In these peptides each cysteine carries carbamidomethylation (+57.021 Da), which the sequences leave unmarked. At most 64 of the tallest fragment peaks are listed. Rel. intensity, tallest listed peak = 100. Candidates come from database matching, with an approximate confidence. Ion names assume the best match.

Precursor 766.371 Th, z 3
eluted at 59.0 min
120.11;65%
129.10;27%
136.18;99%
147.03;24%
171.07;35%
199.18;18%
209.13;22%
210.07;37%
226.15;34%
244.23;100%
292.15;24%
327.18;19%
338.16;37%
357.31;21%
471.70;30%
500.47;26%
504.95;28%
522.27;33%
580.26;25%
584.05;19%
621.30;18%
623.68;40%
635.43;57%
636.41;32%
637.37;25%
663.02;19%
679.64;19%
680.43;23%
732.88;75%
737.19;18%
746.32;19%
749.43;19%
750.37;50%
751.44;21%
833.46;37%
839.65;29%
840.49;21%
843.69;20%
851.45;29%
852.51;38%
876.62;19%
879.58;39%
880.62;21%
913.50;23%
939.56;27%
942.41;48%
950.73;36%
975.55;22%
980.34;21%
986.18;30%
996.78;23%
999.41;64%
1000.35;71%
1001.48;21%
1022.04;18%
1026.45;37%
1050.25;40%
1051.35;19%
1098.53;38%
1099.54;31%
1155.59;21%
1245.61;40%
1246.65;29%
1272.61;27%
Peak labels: 147.03 y1; 244.23 y2; 357.31 y3; 621.30 y5; 879.58 y7; 1026.45 y8; 1155.59 y9; 980.34 y16^2; 209.13 b2; 338.16 b3; 522.27 b5; 635.43 b6; 851.45 b8; 129.10 y1-H2O; 833.46 b8-H2O; 226.15 y2-H2O or b4^2; 750.37 y6 or b7; 120.11 imm F; 136.18 imm Y; 880.62 y7 iso1
Suggested sequence: AHQ(deam)LAIDTYQEFEETYIPK (prob. 85%)
PTMs: deamidation on Q3; Chemical formula: C105H153N23O35; Intensity explained: 38%; Observed mass: 2296.091 Da

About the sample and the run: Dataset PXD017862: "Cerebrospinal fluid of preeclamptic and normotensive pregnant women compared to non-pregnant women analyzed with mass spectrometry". The sample was obtained from Homo sapiens. CSF (1 mL) taken before anesthetic administration, centrifuged within one hour, stored at -80 °C; label-free LC-MS/MS on an Orbitrap Fusion Lumos. Experimental condition: material: cerebrospinal fluid. Protein digestion was performed with trypsin. Peptides were fragmented with HCD and the spectra were recorded on Orbitrap Fusion Lumos. Low-resolution MS/MS; allow 0.5 m/z on fragment masses.